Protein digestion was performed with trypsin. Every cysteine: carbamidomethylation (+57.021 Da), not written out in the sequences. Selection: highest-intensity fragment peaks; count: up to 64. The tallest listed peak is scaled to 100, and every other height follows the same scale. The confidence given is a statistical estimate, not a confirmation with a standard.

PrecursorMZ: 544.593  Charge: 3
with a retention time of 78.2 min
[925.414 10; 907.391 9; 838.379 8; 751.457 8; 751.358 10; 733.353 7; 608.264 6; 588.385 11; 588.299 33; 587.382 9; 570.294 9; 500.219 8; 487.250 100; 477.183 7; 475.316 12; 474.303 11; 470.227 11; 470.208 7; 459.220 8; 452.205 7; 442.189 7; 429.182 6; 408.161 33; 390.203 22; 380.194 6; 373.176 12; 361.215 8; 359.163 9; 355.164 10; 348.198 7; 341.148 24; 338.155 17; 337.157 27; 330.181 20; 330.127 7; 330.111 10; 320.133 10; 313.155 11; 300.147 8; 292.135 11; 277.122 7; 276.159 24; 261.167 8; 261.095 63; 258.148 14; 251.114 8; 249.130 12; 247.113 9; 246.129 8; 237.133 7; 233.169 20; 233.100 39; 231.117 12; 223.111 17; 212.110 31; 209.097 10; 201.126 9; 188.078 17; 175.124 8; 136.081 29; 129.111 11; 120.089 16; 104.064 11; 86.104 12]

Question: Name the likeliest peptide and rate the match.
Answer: {"MEFISVSSYTPNEK": "99%"}

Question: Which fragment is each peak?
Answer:
- 201.126: internal IS
- 233.100: a2
- 258.148: y2-H2O
- 261.095: b2
- 276.159: y2
- 277.122: internal EF
- 313.155: internal TPN
- 330.181: internal FIS-H2O
- 341.148: internal PNE
- 348.198: internal FIS
- 373.176: y3-NH3
- 390.203: y3
- 408.161: b3
- 442.189: internal TPNE
- 470.227: y4-NH3
- 487.250: y4
- 570.294: y5-H2O
- 588.299: y5
- 608.264: b5
- 733.353: y6-H2O
- 751.358: y6
- 838.379: y7
- 907.391: y8-H2O
- 925.414: y8